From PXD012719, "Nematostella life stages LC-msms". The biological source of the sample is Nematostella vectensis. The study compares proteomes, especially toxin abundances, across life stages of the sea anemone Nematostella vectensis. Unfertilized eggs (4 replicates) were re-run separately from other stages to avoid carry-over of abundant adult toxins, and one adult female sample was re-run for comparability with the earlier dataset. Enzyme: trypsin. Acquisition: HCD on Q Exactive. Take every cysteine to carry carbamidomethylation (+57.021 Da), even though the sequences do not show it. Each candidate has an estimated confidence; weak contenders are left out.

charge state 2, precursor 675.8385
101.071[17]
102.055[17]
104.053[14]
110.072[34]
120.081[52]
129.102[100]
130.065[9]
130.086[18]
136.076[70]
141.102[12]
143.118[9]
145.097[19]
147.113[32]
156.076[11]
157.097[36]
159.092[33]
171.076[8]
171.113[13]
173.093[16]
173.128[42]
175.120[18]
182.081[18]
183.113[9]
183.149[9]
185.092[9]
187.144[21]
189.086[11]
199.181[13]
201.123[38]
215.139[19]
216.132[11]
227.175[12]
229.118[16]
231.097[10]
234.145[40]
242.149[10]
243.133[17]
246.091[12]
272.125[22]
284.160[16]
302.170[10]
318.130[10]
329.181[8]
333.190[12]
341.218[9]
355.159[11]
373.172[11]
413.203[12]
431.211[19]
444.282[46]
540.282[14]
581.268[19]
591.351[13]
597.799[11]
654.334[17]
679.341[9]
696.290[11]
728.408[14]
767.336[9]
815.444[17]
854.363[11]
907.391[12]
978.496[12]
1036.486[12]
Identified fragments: 147.113 -> y(1)+, 234.145 -> y(2)+, 444.282 -> y(4)+, 591.351 -> y(5)+, 728.408 -> y(6)+, 815.444 -> y(7)+, 978.496 -> y(8)+, 540.282 -> y(9)++, 597.799 -> y(10)++, 157.097 -> b(1)+, 272.125 -> b(2)+, 373.172 -> b(3)+, 907.391 -> b(7)+, 130.086 -> y(1)-NH3+, 216.132 -> y(2)-H2O+, 355.159 -> b(3)-H2O+, 129.102 -> a(1)+, 173.128 -> int(LS-CO), 183.113 -> int(LS-H2O), 201.123 -> int(LS), 110.072 -> Imm-H, 120.081 -> Imm-F, 136.076 -> Imm-Y
Proposed sequence: [Carbamyl]-LDTYSHFPLSK
ID confidence: 90%
Other candidates: none in contention
Modified residues: carbamylation on the N-terminus
Molecular formula: C62H91N15O19
Matched intensity: 54%
Backbone bonds with an ion: 9 of 10
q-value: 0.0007
Precursor neutral mass: 1349.662 Da
Order not shown by the fragments: P8-L9